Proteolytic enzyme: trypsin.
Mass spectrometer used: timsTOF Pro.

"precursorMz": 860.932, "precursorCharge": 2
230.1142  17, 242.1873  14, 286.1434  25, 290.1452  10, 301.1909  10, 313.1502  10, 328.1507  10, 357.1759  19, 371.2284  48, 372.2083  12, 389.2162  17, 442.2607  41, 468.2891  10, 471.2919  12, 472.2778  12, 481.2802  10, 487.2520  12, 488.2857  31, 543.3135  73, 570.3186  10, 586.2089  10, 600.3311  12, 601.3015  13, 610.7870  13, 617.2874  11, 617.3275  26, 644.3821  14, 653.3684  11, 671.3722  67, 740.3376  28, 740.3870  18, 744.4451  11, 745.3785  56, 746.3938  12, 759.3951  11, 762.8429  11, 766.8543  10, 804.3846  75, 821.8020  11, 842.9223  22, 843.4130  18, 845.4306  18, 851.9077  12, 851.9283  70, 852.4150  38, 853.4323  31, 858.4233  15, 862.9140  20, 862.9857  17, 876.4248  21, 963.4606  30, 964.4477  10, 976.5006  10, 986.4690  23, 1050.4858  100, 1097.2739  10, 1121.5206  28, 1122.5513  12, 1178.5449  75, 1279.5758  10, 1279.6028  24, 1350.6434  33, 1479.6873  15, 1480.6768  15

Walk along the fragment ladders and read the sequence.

A neutral mass of 1719.849 Da follows from the precursor at m/z 860.932 with charge 2+.

Reading the y ions from the C-terminus, with water plus a proton (19.018) as the start:
y2 290.1452: +271.1274 = maybe D + R; order not shown
y3 389.2162: +99.0710 = V
y4 488.2857: +99.0695 = V
y5 617.3275: +129.0418 = E
y6 745.3785: +128.0510 = Q
y7 876.4248: +131.0463 = M
y8 963.4606: +87.0358 = S
y9 1050.4858: +87.0252 = S
y10 1121.5206: +71.0348 = A
y11 1178.5449: +57.0243 = G
y12 1279.6028: +101.0579 = T
y13 1350.6434: +71.0406 = A
y14 1479.6873: +129.0439 = E
From the final y ion to the full peptide (MH+): 241.17 = maybe K + L/I; order not shown

Reading from the N-terminal end, the b series starts at a proton (1.007):
b2 242.1873: +241.1800 = maybe K + L/I; order not shown
b3 371.2284: +129.0411 = E
b4 442.2607: +71.0323 = A
b5 543.3135: +101.0528 = T
b6 600.3311: +57.0176 = G
b7 671.3722: +71.0411 = A
b9 845.4306: +174.0584 = possibly S + S

Sequence with mass gaps: [gap 241.1800]EATGASSMQEVV[gap 271.1274].

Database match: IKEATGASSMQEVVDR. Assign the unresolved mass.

- IK: calculated 241.179, observed 241.1800
- DR: calculated 271.128, observed 271.1274
Its calculated mass is 1719.846 Da, and the precursor gives 1719.849.

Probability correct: 99%
Peaks accounted for: 290.1452 = y2, 389.2162 = y3, 488.2857 = y4, 617.3275 = y5, 745.3785 = y6, 876.4248 = y7, 963.4606 = y8, 1050.4858 = y9, 1121.5206 = y10, 1178.5449 = y11, 1279.6028 = y12, 1350.6434 = y13, 1479.6873 = y14, 740.3376 = y14^2, 804.3846 = y15^2, 242.1873 = b2, 371.2284 = b3, 442.2607 = b4, 543.3135 = b5, 600.3311 = b6, 671.3722 = b7, 845.4306 = b9, 617.2874 = b12^2, 858.4233 = y7-18, 653.3684 = b7-18, 740.3870 = b8-18, 851.9283 = precursor-18^2, 852.4150 = precursor-17^2, 230.1142 = int ATG, 357.1759 = int QEV